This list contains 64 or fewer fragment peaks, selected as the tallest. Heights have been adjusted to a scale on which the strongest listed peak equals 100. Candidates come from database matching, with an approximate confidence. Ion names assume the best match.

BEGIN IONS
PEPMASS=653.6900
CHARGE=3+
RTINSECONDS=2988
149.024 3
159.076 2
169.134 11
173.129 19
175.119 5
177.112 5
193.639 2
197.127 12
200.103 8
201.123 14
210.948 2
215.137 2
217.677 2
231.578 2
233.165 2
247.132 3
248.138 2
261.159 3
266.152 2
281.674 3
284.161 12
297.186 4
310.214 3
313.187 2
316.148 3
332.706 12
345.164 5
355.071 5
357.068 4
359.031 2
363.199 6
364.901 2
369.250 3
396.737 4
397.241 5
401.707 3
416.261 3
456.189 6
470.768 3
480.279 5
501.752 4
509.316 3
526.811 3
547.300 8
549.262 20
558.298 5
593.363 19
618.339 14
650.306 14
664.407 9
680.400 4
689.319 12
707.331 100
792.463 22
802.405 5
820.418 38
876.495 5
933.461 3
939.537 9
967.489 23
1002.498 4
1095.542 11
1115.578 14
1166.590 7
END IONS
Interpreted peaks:
* 175.119 = y1
* 363.199 = y3
* 549.262 = y5
* 650.306 = y6
* 707.331 = y7
* 820.418 = y8
* 967.489 = y9
* 1095.542 = y10
* 1166.590 = y11
* 201.123 = b2
* 397.241 = b4
* 680.400 = b7
* 689.319 = y7-18
* 345.164 = y7-18^2
* 802.405 = y8-18
* 401.707 = y8-18^2
* 173.129 = a2
* 369.250 = a4
* 159.076 = internal GT
* 169.134 = internal PV-28
* 197.127 = internal PV
* 200.103 = internal AQ
* 233.165 = internal FL-28
* 261.159 = internal FL
* 266.152 = internal PVS-18
* 284.161 = internal PVS
* 310.214 = internal PVL
* 313.187 = internal LAQ
* 480.279 = internal PVSPV
* 593.363 = internal PVSPVL
Sequences that fit: {"VTPVSPVLAQFLGTGETSR": "99%"}
PTMs: none; Precursor error: +0.4 ppm; Cleavages seen: 12 of 18; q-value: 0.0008; Order not fixed by the main ion series: V1-T2, P3-V4, S5-V7, G15-E16, T17-S18

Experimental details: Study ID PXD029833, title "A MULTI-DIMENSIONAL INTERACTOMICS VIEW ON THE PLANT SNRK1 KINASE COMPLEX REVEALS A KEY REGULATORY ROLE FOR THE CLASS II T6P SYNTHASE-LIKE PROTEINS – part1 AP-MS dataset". Sample from Arabidopsis thaliana. The proteins underwent trypsin digestion.